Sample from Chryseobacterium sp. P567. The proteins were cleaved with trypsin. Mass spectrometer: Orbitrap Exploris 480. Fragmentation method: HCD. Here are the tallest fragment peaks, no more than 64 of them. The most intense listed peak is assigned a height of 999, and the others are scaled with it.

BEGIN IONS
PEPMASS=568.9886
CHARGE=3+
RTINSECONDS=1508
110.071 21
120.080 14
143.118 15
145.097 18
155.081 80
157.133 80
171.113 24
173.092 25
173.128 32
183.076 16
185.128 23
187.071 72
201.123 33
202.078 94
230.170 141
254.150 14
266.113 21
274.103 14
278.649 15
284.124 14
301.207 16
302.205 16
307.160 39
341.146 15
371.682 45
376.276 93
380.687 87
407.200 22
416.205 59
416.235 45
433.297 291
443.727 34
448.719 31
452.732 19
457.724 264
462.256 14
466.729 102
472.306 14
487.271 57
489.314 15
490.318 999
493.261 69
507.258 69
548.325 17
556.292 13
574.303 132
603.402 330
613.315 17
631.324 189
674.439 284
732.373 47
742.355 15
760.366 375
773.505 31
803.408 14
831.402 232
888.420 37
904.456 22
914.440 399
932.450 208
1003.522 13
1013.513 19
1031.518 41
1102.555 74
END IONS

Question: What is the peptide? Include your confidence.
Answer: [+229.1629]-AN[+0.9840]ASGEATVAIGGK[+229.1629] (secure, 99%)

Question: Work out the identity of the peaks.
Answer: 376.28 -> y1, 433.30 -> y2, 490.32 -> y3, 603.40 -> y4, 302.21 -> y4^2+, 674.44 -> y5, 773.51 -> y6, 301.21 -> b1, 416.24 -> b2, 487.27 -> b3, 574.30 -> b4, 631.32 -> b5, 760.37 -> b6, 831.40 -> b7, 932.45 -> b8, 1031.52 -> b9, 1102.56 -> b10, 472.31 -> y3-18, 556.29 -> b4-18, 613.32 -> b5-18, 742.36 -> b6-18, 914.44 -> b8-18, 1013.51 -> b9-18, 732.37 -> a6, 803.41 -> a7, 904.46 -> a8, 1003.52 -> a9, 143.12 -> internal VA-28, 145.10 -> internal AT-28, 155.08 -> internal AT-18, 157.13 -> internal AI-28, 171.11 -> internal VA, 173.09 -> internal AT, 173.13 -> internal TV-28, 185.13 -> internal AI, 187.07 -> internal N[+0.9840]A, 201.12 -> internal TV, 274.10 -> internal N[+0.9840]AS, 230.17 -> whole tag

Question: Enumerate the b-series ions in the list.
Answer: b1, b2, b3, b4, b5, b6, b7, b8, b9 and b10.

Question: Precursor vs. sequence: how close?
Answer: The theoretical m/z is 568.9893, which gives an error of -1.2 ppm.